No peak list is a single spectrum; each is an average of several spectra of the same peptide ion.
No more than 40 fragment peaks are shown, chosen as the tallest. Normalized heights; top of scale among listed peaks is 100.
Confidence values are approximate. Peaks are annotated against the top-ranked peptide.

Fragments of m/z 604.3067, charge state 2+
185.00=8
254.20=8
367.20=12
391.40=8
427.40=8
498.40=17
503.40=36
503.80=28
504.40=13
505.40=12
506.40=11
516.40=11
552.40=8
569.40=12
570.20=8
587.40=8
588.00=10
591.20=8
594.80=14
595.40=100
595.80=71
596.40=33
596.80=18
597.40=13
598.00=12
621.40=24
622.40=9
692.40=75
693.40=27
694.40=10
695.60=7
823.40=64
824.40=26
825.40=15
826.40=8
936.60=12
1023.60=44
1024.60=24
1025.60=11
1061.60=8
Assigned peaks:
- y3 +MLK, 391.40
- y4 +D, 506.40
- y5 +D, 621.40
- y6 +A, 692.40
- y7 +M, 823.40
- y8 +L, 936.60
- y9 +S, 1023.60
- b5, 516.40
- b6 +A, 587.40
- b10, 1061.60
- y9-18^2+, 503.40
- b3-18, 254.20
- b4-18, 367.20
- b5-18, 498.40
- b6-18, 569.40
- parent-18^2+, 595.40
- y5 iso1, 622.40
- y6 iso1, 693.40
- y7 iso1, 824.40
- y9 iso1, 1024.60
Match: LASLMADDMLK
Confidence: 99%
Next best: none in contention
PTMs: none; Theoretical neutral mass: 1206.5988 Da; Backbone bonds with an ion: 8 of 10; Stretches of unproven order: L1-A2, M9-L10

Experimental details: The biological source of the sample is Danio rerio. These are CID spectra. Expect fragment mass errors of up to 0.5 m/z.